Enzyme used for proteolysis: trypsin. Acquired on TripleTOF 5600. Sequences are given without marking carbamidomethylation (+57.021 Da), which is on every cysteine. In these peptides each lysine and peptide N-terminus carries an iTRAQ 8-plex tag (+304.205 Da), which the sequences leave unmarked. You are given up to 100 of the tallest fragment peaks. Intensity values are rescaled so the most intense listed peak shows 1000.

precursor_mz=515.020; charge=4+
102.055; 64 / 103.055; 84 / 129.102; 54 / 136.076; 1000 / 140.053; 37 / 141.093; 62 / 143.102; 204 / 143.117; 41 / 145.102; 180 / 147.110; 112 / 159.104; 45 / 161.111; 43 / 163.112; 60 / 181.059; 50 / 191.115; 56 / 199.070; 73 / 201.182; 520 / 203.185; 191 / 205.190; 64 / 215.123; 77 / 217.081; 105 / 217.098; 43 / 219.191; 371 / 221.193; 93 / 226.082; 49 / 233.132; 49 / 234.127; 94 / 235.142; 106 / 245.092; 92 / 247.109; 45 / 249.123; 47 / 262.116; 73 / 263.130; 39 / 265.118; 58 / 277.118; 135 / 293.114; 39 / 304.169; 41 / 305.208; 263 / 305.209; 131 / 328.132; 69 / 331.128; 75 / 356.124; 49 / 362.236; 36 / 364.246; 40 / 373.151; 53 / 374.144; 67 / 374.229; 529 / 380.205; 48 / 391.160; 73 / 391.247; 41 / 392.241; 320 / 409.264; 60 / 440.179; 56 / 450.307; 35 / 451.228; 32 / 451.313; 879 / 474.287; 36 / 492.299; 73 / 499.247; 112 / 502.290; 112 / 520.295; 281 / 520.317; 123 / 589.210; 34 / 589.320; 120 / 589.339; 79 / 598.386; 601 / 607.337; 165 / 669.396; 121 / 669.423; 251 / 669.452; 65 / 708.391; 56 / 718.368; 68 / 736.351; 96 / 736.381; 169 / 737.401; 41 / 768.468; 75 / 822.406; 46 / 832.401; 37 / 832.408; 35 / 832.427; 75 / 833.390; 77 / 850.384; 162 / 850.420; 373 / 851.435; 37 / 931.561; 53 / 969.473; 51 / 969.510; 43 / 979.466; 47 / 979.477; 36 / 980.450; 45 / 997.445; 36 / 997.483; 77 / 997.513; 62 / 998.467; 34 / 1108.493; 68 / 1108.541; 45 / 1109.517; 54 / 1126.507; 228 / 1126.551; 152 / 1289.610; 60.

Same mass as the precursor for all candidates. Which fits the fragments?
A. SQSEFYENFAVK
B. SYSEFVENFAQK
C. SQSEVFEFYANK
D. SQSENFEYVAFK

SQSENFEYVAFK, listed as D.

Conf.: almost certain
Interpreted peaks:
immonium E 102.055
immonium Y 136.076
SE-H2O internal 199.070
SE internal 217.081
NF-CO internal 234.127
FE-CO internal 249.123
NF internal 262.116
EY-CO internal 265.118
FE internal 277.118
EY internal 293.114
tag ion 305.209
SEN internal 331.128
a1 364.246
ENF-H2O internal 373.151
ENF internal 391.160
b1 392.241
FEY internal 440.179
y1 451.313
a2 492.299
b2-H2O 502.290
b2 520.295
b3-H2O 589.320
y2 598.386
b3 607.337
y3 669.423
a4 708.391
b4-H2O 718.368
b4 736.381
y4 768.468
b5-H2O 832.408
b5-NH3 833.390
b5 850.420
b5 M+1 851.435
y5 931.561
b6-H2O 979.477
b6-NH3 980.450
b6 997.483
b7-H2O 1108.541
b7-NH3 1109.517
b7 1126.551
b8 1289.610